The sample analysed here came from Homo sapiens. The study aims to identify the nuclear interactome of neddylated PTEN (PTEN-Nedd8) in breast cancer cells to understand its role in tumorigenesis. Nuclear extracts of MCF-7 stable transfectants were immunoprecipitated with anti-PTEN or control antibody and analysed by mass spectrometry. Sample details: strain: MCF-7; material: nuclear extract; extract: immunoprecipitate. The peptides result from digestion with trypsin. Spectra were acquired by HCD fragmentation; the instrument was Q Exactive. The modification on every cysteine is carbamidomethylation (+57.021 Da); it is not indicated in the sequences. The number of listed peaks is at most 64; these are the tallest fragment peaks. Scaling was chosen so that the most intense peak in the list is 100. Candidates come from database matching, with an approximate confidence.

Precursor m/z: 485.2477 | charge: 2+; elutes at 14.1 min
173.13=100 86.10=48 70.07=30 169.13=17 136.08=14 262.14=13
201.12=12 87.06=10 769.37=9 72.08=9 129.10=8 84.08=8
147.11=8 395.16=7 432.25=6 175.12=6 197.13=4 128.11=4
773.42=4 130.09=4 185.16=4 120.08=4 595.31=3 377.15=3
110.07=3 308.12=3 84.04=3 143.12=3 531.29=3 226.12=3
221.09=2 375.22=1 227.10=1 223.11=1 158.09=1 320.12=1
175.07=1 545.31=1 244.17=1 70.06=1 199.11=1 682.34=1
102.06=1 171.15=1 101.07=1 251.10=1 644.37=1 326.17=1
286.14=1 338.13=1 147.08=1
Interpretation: SLSSYGIDK
Match confidence: firm, 99%
PTMs: none
Chemical formula: C42H68N10O16
Monoisotopic mass: 968.4815 Da
Precursor error: -0.6 ppm
Matched intensity: 68%
From protein: Ubiquitin D (UBD, O15205)
Protein positions: 62-70
Observed mass: 968.481 Da
Order not shown by the fragments: S1-L2
Fragment matches: 84.08 is imm K-NH3; 86.10 is imm L/I; 129.10 is y1-H2O; 130.09 is y1-NH3; 136.08 is imm Y; 147.08 is internal-SS-CO; 147.11 is y1; 173.13 is a2; 175.07 is internal-SS; 201.12 is b2; 221.09 is internal-YG; 223.11 is internal-SY-CO; 251.10 is internal-SY; 262.14 is y2; 286.14 is internal-GID; 308.12 is internal-SYG; 320.12 is internal-SSY-H2O; 338.13 is internal-SSY; 375.22 is y3; 395.16 is internal-SSYG; 432.25 is y4; 595.31 is y5; 682.34 is y6; 769.37 is y7